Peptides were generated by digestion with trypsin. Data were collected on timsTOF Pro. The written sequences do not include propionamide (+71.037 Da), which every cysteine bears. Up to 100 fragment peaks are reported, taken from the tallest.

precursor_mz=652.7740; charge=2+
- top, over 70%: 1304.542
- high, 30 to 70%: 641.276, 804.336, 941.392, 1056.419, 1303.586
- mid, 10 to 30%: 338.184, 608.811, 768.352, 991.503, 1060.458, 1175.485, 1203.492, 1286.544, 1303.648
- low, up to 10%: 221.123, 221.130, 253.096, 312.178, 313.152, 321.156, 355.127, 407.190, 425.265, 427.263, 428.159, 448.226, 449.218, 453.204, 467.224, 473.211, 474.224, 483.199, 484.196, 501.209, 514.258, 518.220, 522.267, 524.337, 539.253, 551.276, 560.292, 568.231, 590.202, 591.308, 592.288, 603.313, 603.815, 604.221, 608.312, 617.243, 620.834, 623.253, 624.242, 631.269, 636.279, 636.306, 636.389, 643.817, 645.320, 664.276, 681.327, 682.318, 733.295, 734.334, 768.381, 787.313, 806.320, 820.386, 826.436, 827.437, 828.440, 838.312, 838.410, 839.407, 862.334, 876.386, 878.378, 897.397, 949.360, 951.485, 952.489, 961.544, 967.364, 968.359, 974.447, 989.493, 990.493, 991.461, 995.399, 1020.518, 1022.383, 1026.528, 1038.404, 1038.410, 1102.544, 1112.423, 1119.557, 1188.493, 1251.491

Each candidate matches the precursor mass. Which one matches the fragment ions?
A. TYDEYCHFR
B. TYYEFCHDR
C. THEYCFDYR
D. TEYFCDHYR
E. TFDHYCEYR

E, peptide TFDHYCEYR. Looking at matched b and y ions, we get 1 for A, 1 for B, 4 for C, 3 for D and 11 for E.

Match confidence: almost certain, 99%
Labelled peaks:
  338.184 y2
  467.224 y3
  641.276 y4
  804.336 y5
  941.392 y6
  1056.419 y7
  1203.492 y8
  501.209 b4
  664.276 b5
  838.312 b6
  967.364 b7
  321.156 y2-17
  449.218 y3-18
  623.253 y4-18
  624.242 y4-17
  787.313 y5-17
  1038.410 y7-18
  483.199 b4-18
  949.360 b7-18
  1112.423 b8-18
  221.130 a2
  473.211 a4
  636.279 a5
  1304.542 precursor
  590.202 int DHYC
  604.221 int HYCE